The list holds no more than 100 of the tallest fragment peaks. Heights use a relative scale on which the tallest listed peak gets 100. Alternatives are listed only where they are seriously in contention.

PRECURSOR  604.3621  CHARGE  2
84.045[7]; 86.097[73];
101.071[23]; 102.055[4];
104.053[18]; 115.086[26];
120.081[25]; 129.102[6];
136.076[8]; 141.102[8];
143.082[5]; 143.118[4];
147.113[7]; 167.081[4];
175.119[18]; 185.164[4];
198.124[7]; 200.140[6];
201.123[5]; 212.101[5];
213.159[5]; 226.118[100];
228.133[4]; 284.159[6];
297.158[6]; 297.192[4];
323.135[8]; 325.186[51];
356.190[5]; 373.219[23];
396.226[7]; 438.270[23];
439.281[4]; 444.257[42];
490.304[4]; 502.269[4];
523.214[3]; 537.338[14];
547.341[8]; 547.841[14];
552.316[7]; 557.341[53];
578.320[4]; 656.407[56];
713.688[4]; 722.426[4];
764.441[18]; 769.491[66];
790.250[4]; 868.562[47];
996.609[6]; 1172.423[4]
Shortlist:
1) (+43.01)-APQVLVLAPTR, 99%
PTMs: carbamylation on the N-terminus
Molecular formula: C54H94N16O15
Monoisotopic mass: 1206.7085 Da
Bond coverage: 9 of 10
Source protein: Nucleolar RNA helicase 2 (DDX21, Q9NR30)
Protein positions: 260-270
Residues the ladder does not order: P9-T10
Labelled peaks:
175.119  y1
373.219  y3
444.257  y4
557.341  y5
656.407  y6
769.491  y7
868.562  y8
996.609  y9
547.341  y10²⁺
212.101  b2
552.316  b5
356.190  y3-NH3
490.304  y9-NH3²⁺
323.135  b3-NH3
185.164  int(VL-CO)
198.124  int(PQ-CO)
200.140  int(QV-CO)
213.159  int(VL)
226.118  int(PQ)
228.133  int(QV)
325.186  int(PQV)
438.270  int(PQVL)
537.338  int(PQVLV)
84.045  imm(Q-NH3)
86.097  imm(L/I)
101.071  imm(Q)

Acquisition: The sample comes from Homo sapiens. Recorded for this sample: material: cultured cells; fraction: HILIC fraction 10. The digest was prepared with trypsin. Acquired with HCD fragmentation.